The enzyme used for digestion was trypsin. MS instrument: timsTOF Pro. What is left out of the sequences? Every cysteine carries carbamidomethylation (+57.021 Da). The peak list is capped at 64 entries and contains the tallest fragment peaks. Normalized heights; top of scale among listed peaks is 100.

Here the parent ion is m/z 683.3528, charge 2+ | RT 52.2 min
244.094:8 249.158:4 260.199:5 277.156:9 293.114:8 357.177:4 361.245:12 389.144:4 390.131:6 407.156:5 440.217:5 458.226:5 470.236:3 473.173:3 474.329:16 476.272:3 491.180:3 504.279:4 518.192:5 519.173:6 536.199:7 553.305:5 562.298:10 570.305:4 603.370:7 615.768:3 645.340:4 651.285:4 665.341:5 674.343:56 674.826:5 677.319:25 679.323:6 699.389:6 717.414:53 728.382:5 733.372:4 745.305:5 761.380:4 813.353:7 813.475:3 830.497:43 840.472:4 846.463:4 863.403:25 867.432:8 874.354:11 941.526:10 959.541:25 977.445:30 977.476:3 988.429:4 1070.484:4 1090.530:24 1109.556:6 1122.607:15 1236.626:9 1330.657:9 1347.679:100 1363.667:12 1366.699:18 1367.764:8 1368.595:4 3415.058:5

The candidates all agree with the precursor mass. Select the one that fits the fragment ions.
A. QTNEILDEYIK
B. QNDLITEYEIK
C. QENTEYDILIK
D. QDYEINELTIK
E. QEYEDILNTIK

Candidate D, QDYEINELTIK. Matching b and y ions: 1 for A, 3 for B, 1 for C, 11 for D and 2 for E.

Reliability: almost certain
Labelled peaks: y2+ = 260.199; y3+ = 361.245; y4+ = 474.329; y5+ = 603.370; y6+ = 717.414; y7+ = 830.497; y8+ = 959.541; y9+ = 1122.607; b2+ = 244.094; b3+ = 407.156; b4+ = 536.199; y7-NH3+ = 813.475; y8-H2O+ = 941.526; b3-H2O+ = 389.144; b3-NH3+ = 390.131; b4-H2O+ = 518.192; b4-NH3+ = 519.173; b7-H2O+ = 874.354; b8-NH3+ = 988.429; prec-H2O++ = 674.343; int(YE) = 293.114; int(EIN) = 357.177; int(NELT) = 458.226
Probable co-eluting peptide: LYINWDSAGTAR/2 at m/z 683.85, with b2+ = 277.156; b4+ = 504.279; y6+ = 562.298; y7+ = 677.319; y8+ = 863.403; y9+ = 977.445; y10+ = 1090.530